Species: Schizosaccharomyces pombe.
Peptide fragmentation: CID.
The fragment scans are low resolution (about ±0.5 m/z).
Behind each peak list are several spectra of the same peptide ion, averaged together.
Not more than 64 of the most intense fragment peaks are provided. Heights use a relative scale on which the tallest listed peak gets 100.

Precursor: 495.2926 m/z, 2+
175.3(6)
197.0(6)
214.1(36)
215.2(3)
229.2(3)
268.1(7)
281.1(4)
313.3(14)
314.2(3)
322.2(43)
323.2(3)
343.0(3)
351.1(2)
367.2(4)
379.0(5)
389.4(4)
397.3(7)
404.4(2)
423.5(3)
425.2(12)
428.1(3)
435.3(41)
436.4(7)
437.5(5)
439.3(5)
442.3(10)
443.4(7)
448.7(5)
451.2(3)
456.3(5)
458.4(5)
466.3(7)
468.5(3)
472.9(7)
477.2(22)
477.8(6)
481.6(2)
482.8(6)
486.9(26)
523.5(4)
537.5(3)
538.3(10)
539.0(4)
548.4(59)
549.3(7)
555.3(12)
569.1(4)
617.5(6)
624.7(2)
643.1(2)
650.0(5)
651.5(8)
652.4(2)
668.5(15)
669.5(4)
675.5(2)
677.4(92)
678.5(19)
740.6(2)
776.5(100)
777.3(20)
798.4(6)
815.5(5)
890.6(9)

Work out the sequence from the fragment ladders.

The precursor at m/z 495.2926, charge 2+, has a neutral mass of 988.571 Da.

Series: y; read from: C-terminus; start: water plus a proton (19.018):
y2 322.2: +303.2 = a mass that would fit F + R, or M(+15.99) + R
y3 435.3: +113.1 = L/I
y4 548.4: +113.1 = L/I
y5 677.4: +129.0 = E
y6 776.5: +99.1 = V
y7 890.6: +114.1 = N
Subtracting the last y ion from MH+: 99.0 = V

b series read N-terminus first; origin at a proton (1.007):
b2 214.1: +213.1 = a mass that would fit G + R, or N + V
b3 313.3: +99.2 = V
b4 442.3: +129.0 = E
b5 555.3: +113.0 = L/I
b6 668.5: +113.2 = L/I
b7 815.5: +147.0 = F
Delta (MH+ - H2O - last b): 156.1 = R

This spectrum was matched to VNVELLFR, which has a computed mass of 988.571 Da. The masses do not tell L from I, so that choice is not read from the ladders.

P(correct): 99%
Labelled peaks:
776.5 y6+
677.4 y5+
548.4 y4+
322.2 y2+
435.3 y3+
214.1 b2+
678.5 y5+ isotope
668.5 b6+
313.3 b3+
425.2 b4-NH3+
555.3 b5+
538.3 b5-NH3+
442.3 b4+
890.6 y7+
651.5 b6-NH3+
549.3 y4+ isotope
436.4 y3+ isotope
798.4 b7-NH3+
815.5 b7+
669.5 b6+ isotope
652.4 b6-NH3+ isotope